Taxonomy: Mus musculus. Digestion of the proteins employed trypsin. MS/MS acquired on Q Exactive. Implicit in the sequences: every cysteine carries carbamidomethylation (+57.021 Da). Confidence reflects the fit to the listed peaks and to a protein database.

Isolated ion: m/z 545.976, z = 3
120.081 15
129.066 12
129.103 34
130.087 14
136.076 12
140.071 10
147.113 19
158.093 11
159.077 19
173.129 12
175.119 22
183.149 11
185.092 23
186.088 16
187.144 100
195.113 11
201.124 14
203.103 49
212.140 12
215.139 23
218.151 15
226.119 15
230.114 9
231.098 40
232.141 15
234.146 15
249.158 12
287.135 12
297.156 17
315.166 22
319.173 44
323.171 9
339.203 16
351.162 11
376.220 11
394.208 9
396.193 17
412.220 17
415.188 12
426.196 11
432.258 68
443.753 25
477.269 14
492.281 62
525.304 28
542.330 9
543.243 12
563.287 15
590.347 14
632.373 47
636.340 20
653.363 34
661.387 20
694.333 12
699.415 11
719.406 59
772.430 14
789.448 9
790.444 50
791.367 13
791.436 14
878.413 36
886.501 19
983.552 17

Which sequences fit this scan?
KADPLQPPQALTAASK - secure

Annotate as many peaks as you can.
129.103 -> y1-H2O; 130.087 -> y1-NH3; 147.113 -> y1; 230.114 -> int(AAS); 234.146 -> y2; 297.156 -> b3-H2O; 315.166 -> b3; 323.171 -> int(QPP); 339.203 -> int(PLQ); 376.220 -> y4; 394.208 -> b4-H2O; 412.220 -> b4; 443.753 -> y9^2; 477.269 -> y5; 492.281 -> y10^2; 525.304 -> b5; 590.347 -> y6; 636.340 -> b6-NH3; 653.363 -> b6; 661.387 -> y7; 789.448 -> y8; 886.501 -> y9; 983.552 -> y10

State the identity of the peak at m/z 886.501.
m/z 886.501 is assigned as y9, that is, the last 9 residues (PQALTAASK), charge 1+.